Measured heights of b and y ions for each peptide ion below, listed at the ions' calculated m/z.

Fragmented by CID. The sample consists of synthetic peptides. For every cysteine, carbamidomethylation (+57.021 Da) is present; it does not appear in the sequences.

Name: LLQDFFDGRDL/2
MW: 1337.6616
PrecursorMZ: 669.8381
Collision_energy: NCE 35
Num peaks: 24
227.175 4 b2
247.129 1 y2
288.143 1 y5^2
355.234 3 b3
403.230 3 y3
435.211 1 y7^2
460.251 8 y4
470.261 8 b4
546.777 7 b9^2
556.754 28 y9^2
575.278 27 y5
604.291 100 b10^2
613.296 16 y10^2
617.329 10 b5
722.347 20 y6
764.398 8 b6
869.415 8 y7
879.425 3 b7
936.446 1 b8
984.442 13 y8
1092.547 3 b9
1112.501 5 y9
1207.574 2 b10
1225.585 1 y10

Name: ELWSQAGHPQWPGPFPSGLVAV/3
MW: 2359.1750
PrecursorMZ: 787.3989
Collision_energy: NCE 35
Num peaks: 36
243.134 5 b2
288.192 5 y3
401.276 3 y4
429.213 5 b3
455.214 5 b8^2
458.297 4 y5
503.741 2 b9^2
516.245 9 b4
545.329 3 y6
567.770 9 b10^2
642.382 20 y7
644.304 12 b5
660.810 40 b11^2
709.336 21 b12^2
715.341 34 b6
772.362 29 b7
794.917 2 y15^2
823.428 59 y16^2
858.946 81 y17^2
859.907 63 b15^2
886.503 11 y9
908.434 12 b16^2
909.421 15 b8
922.976 47 y18^2
943.525 12 y10
980.460 8 b18^2
1006.474 4 b9
1037.002 8 b19^2
1040.578 58 y11
1086.537 100 b20^2
1116.073 4 y21^2
1122.055 23 b21^2
1134.533 5 b10
1226.657 7 y12
1320.612 8 b11
1474.686 1 b13

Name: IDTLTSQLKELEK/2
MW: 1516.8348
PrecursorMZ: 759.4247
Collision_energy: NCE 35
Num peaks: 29
229.118 1 b2
276.155 3 y2
330.166 10 b3
380.234 1 y6^2
389.239 10 y3
443.250 3 b4
444.263 1 y7^2
487.779 2 y8^2
518.282 15 y4
538.303 9 y9^2
544.298 3 b5
565.309 2 b10^2
594.845 15 y10^2
631.330 6 b6
645.369 100 y11^2
646.377 23 y5
686.372 3 b12^2
702.883 29 y12^2
872.472 8 b8
887.520 9 y7
974.552 40 y8
1000.567 2 b9
1075.599 49 y9
1129.610 12 b10
1188.683 5 y10
1242.694 13 b11
1289.731 6 y11
1371.737 17 b12
1404.758 1 y12

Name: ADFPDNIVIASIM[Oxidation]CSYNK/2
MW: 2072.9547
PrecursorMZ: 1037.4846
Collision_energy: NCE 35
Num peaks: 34
334.140 1 b3
424.219 3 y3
431.193 1 b4
511.251 7 y4
545.239 1 y9^2
546.219 3 b5
651.315 1 y11^2
660.262 4 b6
671.282 10 y5
773.346 28 b7
818.317 31 y6
822.392 2 y14^2
870.918 72 y15^2
872.415 48 b8
931.401 21 y7
944.453 51 y16^2
985.499 42 b9
1018.433 79 y8
1056.536 23 b10
1089.470 100 y9
1143.568 7 b11
1202.554 82 y10
1256.652 7 b12
1301.623 78 y11
1403.688 5 b13
1414.707 7 y12
1528.750 6 y13
1563.718 1 b14
1643.777 2 y14
1650.750 1 b15
1740.829 3 y15
1813.813 2 b16
1887.898 1 y16
1927.856 1 b17

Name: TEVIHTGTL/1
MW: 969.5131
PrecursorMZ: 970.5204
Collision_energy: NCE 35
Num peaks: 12
290.171 2 y3
330.166 6 b3
391.219 4 y4
443.250 3 b4
528.278 95 y5
580.309 78 b5
641.362 35 y6
681.357 98 b6
738.378 30 b7
740.430 34 y7
839.426 100 b8
869.473 4 y8

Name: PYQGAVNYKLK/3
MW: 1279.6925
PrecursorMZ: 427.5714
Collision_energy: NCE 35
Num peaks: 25
147.113 9 y1
260.197 11 y2
261.123 30 b2
276.181 34 y4^2
333.203 47 y5^2
382.737 19 y6^2
388.292 15 y3
389.182 44 b3
418.255 29 y7^2
446.203 27 b4
446.766 41 y8^2
510.795 74 y9^2
511.259 74 b9^2
517.241 100 b5
551.355 45 y4
567.801 17 b10^2
592.327 87 y10^2
616.309 25 b6
665.398 81 y5
730.352 4 b7
764.466 10 y6
835.504 1 y7
892.525 5 y8
893.415 7 b8
1021.510 2 b9

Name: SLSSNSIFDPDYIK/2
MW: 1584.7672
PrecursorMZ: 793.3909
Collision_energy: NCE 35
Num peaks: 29
260.197 2 y2
288.155 2 b3
375.187 1 b4
423.260 5 y3
449.221 1 y7^2
489.230 6 b5
538.287 1 y4
549.279 1 y9^2
576.262 4 b6
606.301 1 y10^2
635.340 66 y5
649.817 1 y11^2
689.346 9 b7
693.333 14 y12^2
749.875 2 y13^2
750.367 43 y6
836.415 5 b8
897.435 100 y7
951.442 24 b9
1010.519 26 y8
1048.495 1 b10
1097.551 24 y9
1163.521 4 b11
1211.594 12 y10
1298.626 7 y11
1326.585 4 b12
1385.658 10 y12
1439.669 6 b13
1498.742 1 y13

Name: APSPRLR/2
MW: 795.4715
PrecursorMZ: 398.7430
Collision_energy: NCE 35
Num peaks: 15
169.097 17 b2
175.119 69 y1
255.145 14 b5^2
256.129 13 b3
271.182 39 y4^2
288.203 17 y2
314.698 51 y5^2
353.182 15 b4
363.224 100 y6^2
444.304 5 y3
509.283 15 b5
541.357 51 y4
622.367 35 b6
628.389 24 y5
725.442 2 y6

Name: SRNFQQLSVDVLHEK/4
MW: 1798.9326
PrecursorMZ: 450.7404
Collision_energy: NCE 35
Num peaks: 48
138.410 1 y3^3
138.581 1 y2^2
147.113 1 y1
176.104 1 y4^3
207.111 2 y3^2
209.127 1 y5^3
244.140 5 b2
247.469 2 y6^3
253.130 6 b4^2
276.155 5 y2
280.492 1 y7^3
309.503 6 y8^3
313.187 8 y5^2
317.159 63 b5^2
347.198 10 y9^3
358.183 12 b3
370.701 6 y6^2
381.188 40 b6^2
389.884 16 y10^3
413.214 10 y3
420.235 27 y7^2
432.570 27 y11^3
437.730 33 b7^2
463.751 71 y8^2
481.246 7 b8^2
481.593 7 y12^3
505.252 16 b4
508.935 2 b13^3
519.607 5 y13^3
520.293 73 y9^2
526.298 6 y4
530.780 2 b9^2
551.950 4 b14^3
571.641 3 y14^3
584.322 100 y10^2
588.294 4 b10^2
625.367 6 y5
633.310 11 b5
648.351 6 y11^2
694.370 1 b12^2
740.394 9 y6
761.369 6 b6
778.907 1 y13^2
827.421 1 b14^2
839.462 1 y7
874.453 1 b7
926.494 1 y8
1039.578 1 y9

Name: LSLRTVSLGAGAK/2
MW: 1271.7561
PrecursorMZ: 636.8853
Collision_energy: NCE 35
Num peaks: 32
201.123 5 b2
218.150 9 y2
275.171 26 y3
302.177 1 y7^2
314.207 1 b3
346.208 13 y4
379.232 1 b7^2
402.235 1 y9^2
403.230 36 y5
464.285 5 b9^2
470.309 20 b4
480.285 4 y10^2
499.803 4 b10^2
516.314 18 y6
528.314 14 b11^2
536.827 19 y11^2
563.833 8 b12^2
571.356 16 b5
580.343 25 y12^2
603.346 38 y7
670.425 26 b6
702.414 15 y8
757.457 27 b7
803.462 36 y9
870.541 46 b8
927.562 33 b9
959.563 5 y10
998.599 56 b10
1055.621 57 b11
1072.647 7 y11
1126.658 100 b12
1159.679 2 y12

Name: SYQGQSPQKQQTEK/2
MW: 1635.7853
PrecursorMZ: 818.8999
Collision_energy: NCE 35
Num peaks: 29
251.103 4 b2
276.155 2 y2
377.203 12 y3
379.161 5 b3
436.183 4 b4
493.767 3 y8^2
505.262 13 y4
537.283 4 y9^2
564.241 2 b5
629.823 25 y11^2
633.320 37 y5
651.273 17 b6
693.852 22 y12^2
745.847 3 b13^2
748.326 1 b7
761.415 18 y6
775.384 6 y13^2
876.385 2 b8
889.474 2 y7
986.527 100 y8
1004.480 7 b9
1073.559 58 y9
1132.538 30 b10
1201.617 6 y10
1258.639 32 y11
1260.597 20 b11
1361.644 3 b12
1386.697 4 y12
1490.687 1 b13